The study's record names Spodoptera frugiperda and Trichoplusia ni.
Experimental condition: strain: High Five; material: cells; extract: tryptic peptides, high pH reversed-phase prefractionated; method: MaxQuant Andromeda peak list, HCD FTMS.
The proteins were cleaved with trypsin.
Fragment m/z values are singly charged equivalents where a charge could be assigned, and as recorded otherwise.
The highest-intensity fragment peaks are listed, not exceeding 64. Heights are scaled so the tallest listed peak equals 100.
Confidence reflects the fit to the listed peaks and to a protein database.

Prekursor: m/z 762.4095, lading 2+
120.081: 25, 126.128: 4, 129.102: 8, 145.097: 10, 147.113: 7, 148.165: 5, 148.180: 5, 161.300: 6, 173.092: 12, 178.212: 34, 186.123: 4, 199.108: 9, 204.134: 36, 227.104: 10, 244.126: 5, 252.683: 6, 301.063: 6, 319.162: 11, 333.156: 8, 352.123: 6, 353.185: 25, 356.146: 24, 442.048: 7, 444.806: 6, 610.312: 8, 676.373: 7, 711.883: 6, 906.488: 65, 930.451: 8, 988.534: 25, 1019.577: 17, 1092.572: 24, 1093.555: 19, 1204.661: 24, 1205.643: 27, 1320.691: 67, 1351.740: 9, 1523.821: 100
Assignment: TAFGQLPILEIDGK + a sodium ion in place of a proton (+21.982 Da) (site open) (fairly high)
Organism: Trichoplusia ni
Measured neutral mass: 1522.804 Da
Interpreted peaks:
120.081: 25 (imm. F), 126.128: 4 (?), 129.102: 8 (y1-18), 145.097: 10 (a2), 147.113: 7 (y1), 148.165: 5 (?), 148.180: 5 (?), 161.300: 6 (?), 173.092: 12 (b2), 178.212: 34 (?), 186.123: 4 (y2-18), 199.108: 9 (?), 204.134: 36 (y2), 227.104: 10 (?), 244.126: 5 (?), 252.683: 6 (?), 301.063: 6 (?), 319.162: 11 (y3), 333.156: 8 (FGQ internal), 352.123: 6 (?), 353.185: 25 (?), 356.146: 24 (?), 442.048: 7 (?), 444.806: 6 (?), 610.312: 8 (?), 676.373: 7 (y12^2), 711.883: 6 (y13^2), 906.488: 65 (y8), 930.451: 8 (?), 988.534: 25 (?), 1019.577: 17 (y9), 1092.572: 24 (b10), 1093.555: 19 (?), 1204.661: 24 (y11), 1205.643: 27 (b11), 1320.691: 67 (b12), 1351.740: 9 (y12), 1523.821: 100 (precursor)